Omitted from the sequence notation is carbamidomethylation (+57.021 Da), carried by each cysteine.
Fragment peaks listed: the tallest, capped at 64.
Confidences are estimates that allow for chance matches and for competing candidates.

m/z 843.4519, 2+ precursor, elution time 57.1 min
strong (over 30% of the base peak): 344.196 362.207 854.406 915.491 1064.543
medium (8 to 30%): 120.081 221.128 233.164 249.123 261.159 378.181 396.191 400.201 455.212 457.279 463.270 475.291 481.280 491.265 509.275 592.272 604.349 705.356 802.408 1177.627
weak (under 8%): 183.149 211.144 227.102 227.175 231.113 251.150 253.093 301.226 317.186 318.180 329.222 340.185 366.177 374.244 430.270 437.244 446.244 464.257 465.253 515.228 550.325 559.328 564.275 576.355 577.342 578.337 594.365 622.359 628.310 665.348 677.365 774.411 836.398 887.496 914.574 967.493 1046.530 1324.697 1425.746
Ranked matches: {"LFTFLPLPEIDHIM": "almost certain, 99%"}
Elemental formula: C82H124N16O20S
Calculated mass: 1684.8899 Da
Mass error: -0.4 ppm
Explained intensity: 76%
Bond coverage: 9 of 13
Taxon: Homo sapiens
Residues whose order the peaks leave open: L1-F2, P8-E9, H12-M14
Peak annotations:
120.08: imm. F
183.15: int LP-CO
211.14: int LP
221.13: int FT-CO
227.10: int PE
231.11: int FT-H2O
233.16: a2
249.12: int FT
251.15: int HI
253.09: int DH
261.16: b2
340.19: int LPE
344.20: b3-H2O
362.21: b3
366.18: int IDH
378.18: int FTF-H2O
396.19: int FTF
400.20: y3
455.21: int PEID
481.28: a4
491.27: b4-H2O
509.28: b4
515.23: y4
550.33: int PLPEI
592.27: int PEIDH
594.37: a5
604.35: b5-H2O
622.36: b5
628.31: y5
665.35: int PLPEID
705.36: int PEIDHI
836.40: y7-H2O
854.41: y7
967.49: y8
1046.53: y9-H2O
1064.54: y9
1177.63: y10
1324.70: y11
1425.75: y12

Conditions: Species of origin: Homo sapiens. Fragmented using HCD.